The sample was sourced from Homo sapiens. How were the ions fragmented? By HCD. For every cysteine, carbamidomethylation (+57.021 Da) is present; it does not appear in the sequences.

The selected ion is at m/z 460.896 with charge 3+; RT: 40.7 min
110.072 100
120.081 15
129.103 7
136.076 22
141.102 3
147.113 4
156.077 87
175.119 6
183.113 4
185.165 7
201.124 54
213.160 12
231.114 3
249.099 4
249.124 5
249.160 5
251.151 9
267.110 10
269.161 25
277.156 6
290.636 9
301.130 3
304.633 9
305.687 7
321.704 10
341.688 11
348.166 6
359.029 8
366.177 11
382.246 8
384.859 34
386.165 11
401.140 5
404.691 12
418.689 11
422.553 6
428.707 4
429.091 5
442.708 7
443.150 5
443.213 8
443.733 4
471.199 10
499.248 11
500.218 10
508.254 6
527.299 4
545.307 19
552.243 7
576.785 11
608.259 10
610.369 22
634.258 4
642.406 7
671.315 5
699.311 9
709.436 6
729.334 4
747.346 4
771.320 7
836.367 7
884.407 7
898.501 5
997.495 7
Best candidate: DLHEGFHYIIH
Reliability: 0.99
Formula: C65H89N17O17 | Calculated monoisotopic mass: 1379.6622 Da | Explained intensity: 70% | Bond coverage: 10 of 10 | From protein: Serpin A12 (SERPINA12, Q8IW75) | Location: 111-121 | Taxon: Homo sapiens | Stretches of unproven order: none
Fragment ions: {"H immonium": 110.072, "y1": 156.077, "a2": 201.124, "y9+++": 384.859, "y2": 269.161, "Y immonium": 136.076, "y4": 545.307, "F immonium": 120.081, "b7++": 418.689, "y8-H2O++": 499.248, "b3": 366.177, "y5++": 341.688, "y9++": 576.785, "HEGF internal": 471.199, "b8++": 500.218, "HE internal": 267.110, "b6": 699.311, "y2-H2O": 251.151, "y3": 382.246, "b5": 552.243, "y8-H2O": 997.495, "b7": 836.367, "y8++": 508.254, "y10+++": 422.553, "YI internal": 277.156, "b3-H2O": 348.166, "YI-CO internal": 249.160, "a6": 671.315, "HE-H2O internal": 249.099, "y7++": 443.733, "y4-H2O": 527.299, "HY internal": 301.130}